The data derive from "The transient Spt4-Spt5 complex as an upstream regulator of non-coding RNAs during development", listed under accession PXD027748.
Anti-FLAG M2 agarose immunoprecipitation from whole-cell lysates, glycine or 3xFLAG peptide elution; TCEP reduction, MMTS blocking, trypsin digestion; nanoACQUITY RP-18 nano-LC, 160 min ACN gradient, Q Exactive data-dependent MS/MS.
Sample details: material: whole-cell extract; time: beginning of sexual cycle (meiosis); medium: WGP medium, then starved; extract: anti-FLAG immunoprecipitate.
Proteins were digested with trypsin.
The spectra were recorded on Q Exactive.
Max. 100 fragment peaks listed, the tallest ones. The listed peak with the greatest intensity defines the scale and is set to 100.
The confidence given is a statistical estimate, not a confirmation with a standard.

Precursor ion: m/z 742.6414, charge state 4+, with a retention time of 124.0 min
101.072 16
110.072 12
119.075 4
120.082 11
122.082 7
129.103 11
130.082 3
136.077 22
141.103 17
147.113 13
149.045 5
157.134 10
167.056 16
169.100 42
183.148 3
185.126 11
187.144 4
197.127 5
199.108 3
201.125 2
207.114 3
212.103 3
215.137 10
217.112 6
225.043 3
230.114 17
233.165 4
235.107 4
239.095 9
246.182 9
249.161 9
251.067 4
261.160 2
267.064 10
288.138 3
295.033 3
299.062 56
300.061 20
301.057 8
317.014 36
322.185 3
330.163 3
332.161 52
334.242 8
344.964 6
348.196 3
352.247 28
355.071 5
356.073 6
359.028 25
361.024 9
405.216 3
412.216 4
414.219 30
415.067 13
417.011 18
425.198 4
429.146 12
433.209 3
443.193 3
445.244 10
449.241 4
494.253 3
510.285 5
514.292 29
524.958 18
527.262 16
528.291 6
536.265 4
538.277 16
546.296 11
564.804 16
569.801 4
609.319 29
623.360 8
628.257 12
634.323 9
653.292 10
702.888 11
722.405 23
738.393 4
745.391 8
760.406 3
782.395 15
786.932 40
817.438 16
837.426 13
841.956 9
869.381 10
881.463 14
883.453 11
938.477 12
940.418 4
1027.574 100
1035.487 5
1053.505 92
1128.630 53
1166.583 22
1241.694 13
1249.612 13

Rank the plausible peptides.
1. LACIHAIDTDLTQPAYITPLGHMFVVK | 99%

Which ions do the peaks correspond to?
147.113 (y1), 246.182 (y2), 623.360 (y5), 760.406 (y6), 817.438 (y7), 1027.574 (y9), 514.292 (y9^2), 1128.630 (y10), 564.804 (y10^2), 1241.694 (y11), 702.888 (y12^2), 786.932 (y14^2), 524.958 (y14^3), 185.126 (b2), 288.138 (b3), 538.277 (b5), 609.319 (b6), 722.405 (b7), 837.426 (b8), 938.477 (b9), 1053.505 (b10), 527.262 (b10^2), 1166.583 (b11), 634.323 (b12^2), 782.395 (b15^2), 129.103 (y1-H2O), 841.956 (y15-H2O^2), 1035.487 (b10-H2O), 1249.612 (b12-H2O), 157.134 (a2), 510.285 (a5), 738.393 (parent-NH3^4), 187.144 (internal LT-CO), 197.127 (internal LT-H2O), 199.108 (internal TP), 207.114 (internal AY-CO), 212.103 (internal TQ-H2O), 215.137 (internal LT), 230.114 (internal TQ), 235.107 (internal AY), 322.185 (internal IHA), 330.163 (internal IDT), 332.161 (internal PAY), 425.198 (internal ACIH), 445.244 (internal PAYI), 449.241 (internal AYIT), 536.265 (internal PLGHM), 546.296 (internal PAYIT), 101.072 (imm Q), 110.072 (imm H), 120.082 (imm F), 136.077 (imm Y)

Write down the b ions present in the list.
b2, b3, b5, b6, b7, b8, b9, b10, b11, b12 and b15.

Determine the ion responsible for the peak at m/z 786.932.
m/z 786.932 corresponds to y14^2, i.e. the last 14 residues (PAYITPLGHMFVVK), charge 2+.

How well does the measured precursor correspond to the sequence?
The error is -1.1 ppm relative to the theoretical m/z of 742.6422.